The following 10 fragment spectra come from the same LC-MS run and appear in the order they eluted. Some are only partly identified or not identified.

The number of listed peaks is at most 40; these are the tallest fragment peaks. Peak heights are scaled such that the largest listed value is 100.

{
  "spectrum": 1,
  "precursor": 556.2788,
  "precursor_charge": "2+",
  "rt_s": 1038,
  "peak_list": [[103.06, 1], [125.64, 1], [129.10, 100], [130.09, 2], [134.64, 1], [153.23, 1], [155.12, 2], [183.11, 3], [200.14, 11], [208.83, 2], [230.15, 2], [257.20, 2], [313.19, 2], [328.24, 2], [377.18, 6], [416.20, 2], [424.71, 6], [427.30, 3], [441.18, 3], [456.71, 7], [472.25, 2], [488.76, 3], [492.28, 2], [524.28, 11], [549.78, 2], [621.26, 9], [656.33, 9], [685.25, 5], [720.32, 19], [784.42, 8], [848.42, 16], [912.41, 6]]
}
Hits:
* AKKVEDM(ox)M(ox)K | 99%
Monoisotopic mass: 1110.5413 Da
Bond coverage: 4 of 8
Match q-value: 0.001
Protein match: Elongation factor 2 (EEF2, P13639)
Residues: 250-258
Explained peaks: y1-H2O (129.10), y1-NH3 (130.09), b2-NH3 (183.11), b2 (200.14), y2-CH4SO (230.15), b3 (328.24), y3-CH4SO (377.18), y7-CH4SO++ (424.71), b4 (427.30), y3 (441.18), y7++ (456.71), precursor-CH4SO++ (524.28), y5 (685.25), y6-CH4SO (720.32), y7-CH4SO (848.42), y7 (912.41)

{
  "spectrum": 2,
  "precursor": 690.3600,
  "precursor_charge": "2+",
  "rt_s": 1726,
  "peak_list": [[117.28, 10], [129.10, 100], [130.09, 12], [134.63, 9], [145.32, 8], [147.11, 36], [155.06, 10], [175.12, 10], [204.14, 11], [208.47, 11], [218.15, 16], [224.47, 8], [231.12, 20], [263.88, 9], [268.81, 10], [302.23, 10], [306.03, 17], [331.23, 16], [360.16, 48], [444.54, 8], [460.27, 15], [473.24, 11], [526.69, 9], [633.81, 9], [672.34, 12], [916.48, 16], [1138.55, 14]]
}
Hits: no confident match

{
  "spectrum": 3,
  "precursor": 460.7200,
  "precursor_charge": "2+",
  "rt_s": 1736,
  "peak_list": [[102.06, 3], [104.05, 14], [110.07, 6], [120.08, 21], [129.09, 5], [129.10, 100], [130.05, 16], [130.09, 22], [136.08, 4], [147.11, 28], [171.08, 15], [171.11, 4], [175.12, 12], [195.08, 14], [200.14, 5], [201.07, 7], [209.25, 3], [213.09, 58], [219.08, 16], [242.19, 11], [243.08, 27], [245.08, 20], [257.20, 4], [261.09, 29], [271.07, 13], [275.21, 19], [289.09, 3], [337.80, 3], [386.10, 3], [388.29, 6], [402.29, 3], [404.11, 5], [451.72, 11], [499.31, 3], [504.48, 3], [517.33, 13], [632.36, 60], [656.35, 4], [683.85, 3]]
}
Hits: unassigned

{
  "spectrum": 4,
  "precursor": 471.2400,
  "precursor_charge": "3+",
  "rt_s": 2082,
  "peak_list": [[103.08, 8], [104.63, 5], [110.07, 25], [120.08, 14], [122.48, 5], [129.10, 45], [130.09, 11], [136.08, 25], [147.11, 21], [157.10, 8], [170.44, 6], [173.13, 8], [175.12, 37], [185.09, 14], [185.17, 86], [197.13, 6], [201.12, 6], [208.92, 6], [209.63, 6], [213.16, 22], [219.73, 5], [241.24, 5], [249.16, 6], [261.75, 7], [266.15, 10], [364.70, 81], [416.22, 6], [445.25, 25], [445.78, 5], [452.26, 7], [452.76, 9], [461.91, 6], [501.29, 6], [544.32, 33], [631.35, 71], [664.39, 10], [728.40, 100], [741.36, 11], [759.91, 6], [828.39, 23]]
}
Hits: unassigned

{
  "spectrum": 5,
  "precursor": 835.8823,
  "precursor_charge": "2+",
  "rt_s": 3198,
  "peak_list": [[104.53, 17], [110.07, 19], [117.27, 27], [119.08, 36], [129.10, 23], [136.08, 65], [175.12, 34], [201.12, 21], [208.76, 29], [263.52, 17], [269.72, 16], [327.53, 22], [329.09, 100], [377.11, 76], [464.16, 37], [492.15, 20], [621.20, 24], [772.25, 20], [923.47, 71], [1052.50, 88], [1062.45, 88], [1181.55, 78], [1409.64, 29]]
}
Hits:
* TC(cam)DLEEFQTC(cam)LVR | 90%
Monoisotopic mass: 1669.7440 Da
Bond coverage: 5 of 12
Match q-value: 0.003
Protein match: Zinc phosphodiesterase ELAC protein 2 (ELAC2, Q9BQ52)
Residues: 631-643
Explained peaks: y1 (175.12), b3 (377.11), y7 (923.47), y8 (1052.50), y9 (1181.55)

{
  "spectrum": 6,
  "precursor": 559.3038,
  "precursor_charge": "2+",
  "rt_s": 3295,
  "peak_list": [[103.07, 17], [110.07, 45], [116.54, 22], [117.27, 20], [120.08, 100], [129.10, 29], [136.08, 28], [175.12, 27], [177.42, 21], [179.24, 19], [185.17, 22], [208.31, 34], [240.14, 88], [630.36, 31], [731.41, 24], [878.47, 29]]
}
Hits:
* (pyro)-QKYISKPDR | 35%
Explained peaks: immonium Y (136.08), y1 (175.12), b2 (240.14), b6 (731.41), y7 (878.47)

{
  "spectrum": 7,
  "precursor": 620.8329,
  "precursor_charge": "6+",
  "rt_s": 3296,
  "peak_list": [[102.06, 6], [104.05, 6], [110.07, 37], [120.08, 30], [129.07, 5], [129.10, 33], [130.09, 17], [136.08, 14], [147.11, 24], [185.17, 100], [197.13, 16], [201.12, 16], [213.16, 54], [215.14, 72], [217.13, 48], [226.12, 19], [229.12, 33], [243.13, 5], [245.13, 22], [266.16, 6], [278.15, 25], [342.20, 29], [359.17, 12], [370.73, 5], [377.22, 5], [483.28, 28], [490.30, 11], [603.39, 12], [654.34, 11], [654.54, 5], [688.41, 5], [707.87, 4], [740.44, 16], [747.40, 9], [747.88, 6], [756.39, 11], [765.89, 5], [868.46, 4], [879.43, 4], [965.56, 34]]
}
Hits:
* IVEIPFNSTNKYQLSIHKNPNTSEPQHLLVMK | 90%
Monoisotopic mass: 3718.9505 Da
Bond coverage: 11 of 31
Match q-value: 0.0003
Protein match: Sodium/potassium-transporting ATPase subunit alpha-1 (ATP1A1, P05023)
Residues: 477-508
Explained peaks: immonium E (102.06), immonium M (104.05), immonium H (110.07), immonium F (120.08), y1-H2O (129.10), y1-NH3 (130.09), immonium Y (136.08), y1 (147.11), a2 (185.17), int. LS (201.12), b2 (213.16), int. EI-CO (215.14), int. PF-CO (217.13), int. PQ (226.12), int. VE (229.12), int. EI (243.13), int. PF (245.13), int. HK (266.16), y2 (278.15), b3 (342.20), int. PFN (359.17), y6++ (370.73), y3 (377.22), y8++ (483.28), y4 (490.30), y5 (603.39), int. PQHLLV (688.41), y6 (740.44), y13++ (747.40), y15++ (868.46), y8 (965.56)

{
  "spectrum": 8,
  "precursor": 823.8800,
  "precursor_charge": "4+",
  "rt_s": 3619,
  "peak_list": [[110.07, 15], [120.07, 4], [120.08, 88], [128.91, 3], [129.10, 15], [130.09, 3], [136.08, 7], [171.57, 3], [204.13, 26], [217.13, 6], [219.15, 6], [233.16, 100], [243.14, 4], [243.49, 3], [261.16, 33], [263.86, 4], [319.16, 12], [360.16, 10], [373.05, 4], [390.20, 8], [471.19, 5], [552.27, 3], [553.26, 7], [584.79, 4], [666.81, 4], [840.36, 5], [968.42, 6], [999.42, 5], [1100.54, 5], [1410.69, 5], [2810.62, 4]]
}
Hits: no confident match

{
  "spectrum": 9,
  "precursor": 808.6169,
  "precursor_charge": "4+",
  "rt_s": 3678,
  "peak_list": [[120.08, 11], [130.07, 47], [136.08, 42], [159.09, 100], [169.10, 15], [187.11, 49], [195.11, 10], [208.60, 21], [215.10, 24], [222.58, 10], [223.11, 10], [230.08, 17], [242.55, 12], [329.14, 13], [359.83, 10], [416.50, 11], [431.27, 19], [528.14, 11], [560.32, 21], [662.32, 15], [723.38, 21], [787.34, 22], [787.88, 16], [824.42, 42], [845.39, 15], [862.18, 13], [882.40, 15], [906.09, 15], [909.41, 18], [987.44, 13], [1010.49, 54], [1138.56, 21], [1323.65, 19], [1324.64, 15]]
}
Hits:
* VDWDDRWINDVEDSYGQQWTYEQRK | 90%
Monoisotopic mass: 3230.4330 Da
Bond coverage: 11 of 24
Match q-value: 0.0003
Protein match: Sodium/potassium-transporting ATPase subunit alpha-1 (ATP1A1, P05023)
Residues: 888-912
Explained peaks: immonium Y (136.08), immonium W (159.09), a2 (187.11), b2 (215.10), int. ND (230.08), y3 (431.27), y4 (560.32), y10++ (662.32), y5 (723.38), b6 (787.34), y6 (824.42), y21+++ (906.09), y14++ (909.41), y7 (1010.49), y8 (1138.56), y10 (1323.65)

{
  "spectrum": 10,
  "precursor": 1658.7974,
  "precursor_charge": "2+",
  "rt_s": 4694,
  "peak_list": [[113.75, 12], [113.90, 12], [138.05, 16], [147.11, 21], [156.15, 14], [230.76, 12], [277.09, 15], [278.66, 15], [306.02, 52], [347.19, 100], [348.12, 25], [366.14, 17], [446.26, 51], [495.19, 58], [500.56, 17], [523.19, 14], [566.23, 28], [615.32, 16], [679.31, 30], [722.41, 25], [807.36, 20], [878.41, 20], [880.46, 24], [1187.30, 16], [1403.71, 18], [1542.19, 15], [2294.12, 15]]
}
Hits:
* AFM(ox)EALQAGADISM(ox)IGQFGVGFYSAYLVAEK | 90%
Monoisotopic mass: 3315.5832 Da
Bond coverage: 12 of 30
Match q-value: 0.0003
Explained peaks: y1 (147.11), int. M(ox)E (277.09), y3 (347.19), int. M(ox)EA (348.12), b3 (366.14), y4 (446.26), b4 (495.19), b5 (566.23), b6 (679.31), y6 (722.41), b7 (807.36), b8 (878.41), y8 (880.46), y13 (1403.71), y21-NH3 (2294.12)

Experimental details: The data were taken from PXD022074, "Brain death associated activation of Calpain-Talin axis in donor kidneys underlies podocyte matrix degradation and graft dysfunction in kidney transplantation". The sample is from Homo sapiens. Biopsies homogenised in RIPA with inhibitors; pools of five per outcome separated by SDS-PAGE, lanes cut into horizontal slices, in-gel reduction, alkylation and trypsin digestion; nano-UHPLC-MS/MS on Q Exactive HF, label-free. Sample details: run type: fraction series; material: kidney cortex biopsy, pooled; fraction: gel slice 08. The peptides result from digestion with trypsin. Instrument: Q Exactive HF.